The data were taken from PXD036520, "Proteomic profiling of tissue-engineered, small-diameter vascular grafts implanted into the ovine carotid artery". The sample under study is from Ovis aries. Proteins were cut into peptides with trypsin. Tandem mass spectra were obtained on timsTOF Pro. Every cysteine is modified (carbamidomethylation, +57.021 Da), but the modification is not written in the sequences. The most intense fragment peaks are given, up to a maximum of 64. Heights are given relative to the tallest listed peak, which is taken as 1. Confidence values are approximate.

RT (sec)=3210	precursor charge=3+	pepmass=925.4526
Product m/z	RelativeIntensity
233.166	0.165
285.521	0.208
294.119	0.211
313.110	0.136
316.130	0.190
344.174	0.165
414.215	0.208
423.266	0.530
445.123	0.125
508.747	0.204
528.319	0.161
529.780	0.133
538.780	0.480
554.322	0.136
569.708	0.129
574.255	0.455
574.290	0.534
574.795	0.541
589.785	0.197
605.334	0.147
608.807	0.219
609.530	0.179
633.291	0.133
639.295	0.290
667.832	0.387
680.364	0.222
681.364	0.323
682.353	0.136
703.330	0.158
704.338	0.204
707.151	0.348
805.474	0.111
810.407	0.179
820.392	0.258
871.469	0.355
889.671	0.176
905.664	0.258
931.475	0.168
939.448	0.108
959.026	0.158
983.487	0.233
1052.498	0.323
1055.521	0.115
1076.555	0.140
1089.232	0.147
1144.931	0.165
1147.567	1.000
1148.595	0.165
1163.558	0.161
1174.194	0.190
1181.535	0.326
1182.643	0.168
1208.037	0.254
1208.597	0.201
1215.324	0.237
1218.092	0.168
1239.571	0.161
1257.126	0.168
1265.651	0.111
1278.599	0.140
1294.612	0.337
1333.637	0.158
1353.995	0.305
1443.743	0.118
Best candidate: (ac)-AMVSEFLKQAWFIENEEQEYIK [firm]
Chemical formula: C128H188N28O39S
Intensity explained: 41%
Bonds covered: 11 of 21
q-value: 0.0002
Stretches of unproven order: A1-M2, V3-L7, K8-Q9, N15-E16, Q18-E19, Y20-K22
Ions assigned: 423.266 [y3+], 680.364 [y5+], 1052.498 [y8+], 1181.535 [y9+], 1294.612 [y10+], 1265.651 [y20++], 820.392 [b7+], 1076.555 [b9+], 538.780 [b9++], 1147.567 [b10+], 574.290 [b10++], 1333.637 [b11+], 983.487 [b16++], 639.295 [y10-NH3++], 1163.558 [y18-H2O++], 1257.126 [y20-NH3++], 931.475 [b8-NH3+], 529.780 [b9-H2O++], 574.795 [b10++ isotope]